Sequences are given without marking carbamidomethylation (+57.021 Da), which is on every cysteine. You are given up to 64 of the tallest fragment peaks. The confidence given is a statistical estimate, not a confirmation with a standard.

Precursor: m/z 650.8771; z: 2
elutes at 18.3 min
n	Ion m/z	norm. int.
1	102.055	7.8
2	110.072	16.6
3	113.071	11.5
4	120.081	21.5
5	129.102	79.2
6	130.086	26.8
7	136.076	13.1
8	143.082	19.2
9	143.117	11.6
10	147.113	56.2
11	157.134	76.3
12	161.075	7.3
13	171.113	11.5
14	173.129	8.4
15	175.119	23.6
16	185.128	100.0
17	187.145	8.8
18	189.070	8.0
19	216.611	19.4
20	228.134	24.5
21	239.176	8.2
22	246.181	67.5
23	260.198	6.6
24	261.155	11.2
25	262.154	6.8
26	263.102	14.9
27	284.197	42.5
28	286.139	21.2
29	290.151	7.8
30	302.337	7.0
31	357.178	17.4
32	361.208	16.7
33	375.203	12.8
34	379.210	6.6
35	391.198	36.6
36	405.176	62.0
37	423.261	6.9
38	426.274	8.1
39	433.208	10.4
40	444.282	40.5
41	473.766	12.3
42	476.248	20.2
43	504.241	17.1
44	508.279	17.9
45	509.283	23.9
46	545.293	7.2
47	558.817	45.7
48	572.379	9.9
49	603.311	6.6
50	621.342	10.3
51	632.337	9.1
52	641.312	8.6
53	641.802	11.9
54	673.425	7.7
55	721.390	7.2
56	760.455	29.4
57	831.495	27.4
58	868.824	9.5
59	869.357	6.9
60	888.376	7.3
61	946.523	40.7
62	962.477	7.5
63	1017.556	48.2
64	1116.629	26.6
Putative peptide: AIVADASTKPTVK (near certain, 99%)
Mods: none
Molecular formula: C57H101N15O19
Bond coverage: 10 of 12
Ions assigned:
y1-H2O	129.10
y1-NH3	130.09
internal-VA-CO	143.12
y1	147.11
a2	157.13
internal-VA	171.11
b2	185.13
y2	246.18
b3	284.20
internal-VAD	286.14
internal-VADA	357.18
y4-H2O	426.27
y4	444.28
y9++	473.77
y10++	509.28
y11++	558.82
y5	572.38
y6	673.43
y7	760.46
y8	831.50
y9	946.52
y10	1017.56
y11	1116.63

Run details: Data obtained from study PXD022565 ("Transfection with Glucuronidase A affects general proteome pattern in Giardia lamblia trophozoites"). The material is from Giardia duodenalis assemblage B. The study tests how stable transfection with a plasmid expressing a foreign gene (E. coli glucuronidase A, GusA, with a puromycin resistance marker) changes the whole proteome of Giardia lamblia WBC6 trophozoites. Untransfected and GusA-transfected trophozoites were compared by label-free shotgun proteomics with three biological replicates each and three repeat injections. Experimental condition: strain: WBC6; material: trophozoites; genotype: wild type (untransfected); medium: modified TYI-S-33. Enzyme used for proteolysis: trypsin. Tandem mass spectra were obtained on Q Exactive HF by means of HCD fragmentation.